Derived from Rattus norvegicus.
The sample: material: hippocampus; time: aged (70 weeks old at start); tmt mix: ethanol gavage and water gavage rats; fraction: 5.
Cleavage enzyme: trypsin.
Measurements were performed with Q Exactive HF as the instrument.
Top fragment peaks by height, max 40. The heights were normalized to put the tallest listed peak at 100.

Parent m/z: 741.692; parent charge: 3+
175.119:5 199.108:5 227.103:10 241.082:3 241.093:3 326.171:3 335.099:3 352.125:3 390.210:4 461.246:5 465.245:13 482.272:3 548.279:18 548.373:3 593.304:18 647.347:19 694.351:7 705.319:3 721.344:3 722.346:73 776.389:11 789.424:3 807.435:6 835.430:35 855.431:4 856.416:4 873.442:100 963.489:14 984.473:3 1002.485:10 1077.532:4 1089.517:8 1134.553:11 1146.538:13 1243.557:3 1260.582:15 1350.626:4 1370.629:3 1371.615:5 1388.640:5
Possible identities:
1. (tmtpro)-C(cam)QEIQNGSEPEVSASQR	confident
Explained intensity: 95%; From protein: Protein SGT1 homolog (Sugt1, B0BN85); Residues: 122-138; Protein's organism: Rattus norvegicus; Residues whose order the peaks leave open: S15-Q16
Ion assignments:
- y1+, 175.12
- int EP-CO, 199.11
- int EP, 227.10
- int PEV, 326.17
- y3+, 390.21
- y4+, 461.25
- b1+, 465.25
- y5+, 548.28
- b2+, 593.30
- y6+, 647.35
- a3+, 694.35
- b3-NH3+, 705.32
- b3+, 722.35
- y7+, 776.39
- a4+, 807.44
- b4+, 835.43
- y8-H2O+, 855.43
- y8-NH3+, 856.42
- y8+, 873.44
- b5+, 963.49
- y9-H2O+, 984.47
- y9+, 1002.49
- b6+, 1077.53
- y10+, 1089.52
- b7+, 1134.55
- y11+, 1146.54
- y12-NH3+, 1243.56
- y12+, 1260.58
- b9+, 1350.63
- y13-H2O+, 1370.63
- y13-NH3+, 1371.62
- y13+, 1388.64